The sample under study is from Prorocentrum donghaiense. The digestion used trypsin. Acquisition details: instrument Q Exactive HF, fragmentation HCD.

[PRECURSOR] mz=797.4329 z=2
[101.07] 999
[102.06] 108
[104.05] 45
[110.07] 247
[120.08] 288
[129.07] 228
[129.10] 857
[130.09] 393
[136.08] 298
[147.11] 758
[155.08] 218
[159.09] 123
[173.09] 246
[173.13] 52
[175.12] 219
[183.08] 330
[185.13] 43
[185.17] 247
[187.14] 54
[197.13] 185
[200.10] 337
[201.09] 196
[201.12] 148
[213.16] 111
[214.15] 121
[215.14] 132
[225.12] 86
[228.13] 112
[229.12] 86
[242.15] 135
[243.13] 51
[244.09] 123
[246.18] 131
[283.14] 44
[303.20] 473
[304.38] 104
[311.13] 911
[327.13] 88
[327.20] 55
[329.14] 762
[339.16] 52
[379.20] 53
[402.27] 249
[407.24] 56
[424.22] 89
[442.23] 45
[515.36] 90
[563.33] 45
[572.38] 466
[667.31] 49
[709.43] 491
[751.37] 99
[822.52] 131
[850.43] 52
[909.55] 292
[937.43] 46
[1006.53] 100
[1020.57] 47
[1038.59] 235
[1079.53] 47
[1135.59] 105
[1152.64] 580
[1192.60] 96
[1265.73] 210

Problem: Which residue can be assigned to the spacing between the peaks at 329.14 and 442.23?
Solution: A residue mass of 113.08, that of leucine or isoleucine (L/I), matches the observed gap of 113.09.

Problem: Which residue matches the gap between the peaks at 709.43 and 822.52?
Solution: The separation is 113.09, consistent with leucine or isoleucine (L/I) at residue mass 113.08.

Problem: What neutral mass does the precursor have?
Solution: 1592.851 Da, obtained as 2 × (m/z − 1.00728).

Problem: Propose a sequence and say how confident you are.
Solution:
1. EAQLNESIHGLVGVK 0.99

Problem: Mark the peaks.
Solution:
101.07: immonium Q
102.06: a_1
110.07: immonium H
129.10: y_1-H2O
130.09: y_1-NH3
147.11: y_1
173.09: a_2
173.13: SI-CO internal
183.08: b_2-H2O
185.17: LV-CO internal
200.10: AQ internal
201.09: b_2
201.12: SI internal
213.16: LV internal
214.15: QL-CO internal
228.13: LN internal
242.15: QL internal
244.09: NE internal
246.18: y_2
303.20: y_3
311.13: b_3-H2O
327.20: GLVG internal
329.14: b_3
402.27: y_4
407.24: HGLV internal
424.22: b_4-H2O
442.23: b_4
515.36: y_5
572.38: y_6
709.43: y_7
822.52: y_8
909.55: y_9
1020.57: y_10-H2O
1038.59: y_10
1152.64: y_11
1192.60: b_11
1265.73: y_12

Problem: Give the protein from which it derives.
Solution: Uncharacterized protein (PCOR1329_LOCUS23340, A0ABN9RVA1, Prorocentrum cordatum), residues 362 to 376.